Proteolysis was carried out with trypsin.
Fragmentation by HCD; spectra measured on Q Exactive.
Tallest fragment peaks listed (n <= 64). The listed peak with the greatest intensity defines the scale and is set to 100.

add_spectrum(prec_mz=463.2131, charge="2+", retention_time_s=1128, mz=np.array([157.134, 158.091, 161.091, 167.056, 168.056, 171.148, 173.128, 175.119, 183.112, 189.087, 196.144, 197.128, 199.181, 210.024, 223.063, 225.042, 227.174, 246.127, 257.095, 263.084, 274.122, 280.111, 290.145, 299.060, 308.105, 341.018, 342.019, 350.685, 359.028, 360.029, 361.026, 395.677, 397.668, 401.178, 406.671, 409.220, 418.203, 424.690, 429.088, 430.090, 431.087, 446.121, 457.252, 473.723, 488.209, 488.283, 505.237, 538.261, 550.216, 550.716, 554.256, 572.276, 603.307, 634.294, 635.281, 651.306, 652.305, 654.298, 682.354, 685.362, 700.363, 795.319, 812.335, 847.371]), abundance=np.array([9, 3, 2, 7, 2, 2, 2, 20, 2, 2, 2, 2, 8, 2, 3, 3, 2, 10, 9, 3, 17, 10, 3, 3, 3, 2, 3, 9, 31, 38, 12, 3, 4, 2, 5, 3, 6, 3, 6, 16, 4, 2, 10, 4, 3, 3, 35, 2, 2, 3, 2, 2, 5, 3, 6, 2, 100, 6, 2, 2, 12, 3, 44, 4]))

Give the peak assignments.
{"y1-17": 158.09, "y1": 175.12, "a2": 246.13, "b2": 274.12, "int(C(cam)F-28)": 280.11, "y2": 290.15, "int(C(cam)F)": 308.11, "y6-18^2+": 397.67, "y3-17": 401.18, "y6^2+": 406.67, "y3": 418.20, "y4-17": 488.21, "y4": 505.24, "y5-18": 634.29, "y5-17": 635.28, "y5": 652.31, "y6": 812.34}

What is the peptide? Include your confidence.
LC(cam)FSQDR
Probability correct: 0.99

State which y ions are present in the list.
y1, y2, y3, y4, y5 and y6.

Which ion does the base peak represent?
m/z 652.305 is y5: the last 5 residues (FSQDR), charge 1+.

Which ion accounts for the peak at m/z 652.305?
For m/z 652.305, the assignment is y5: the last 5 residues (FSQDR), charge 1+.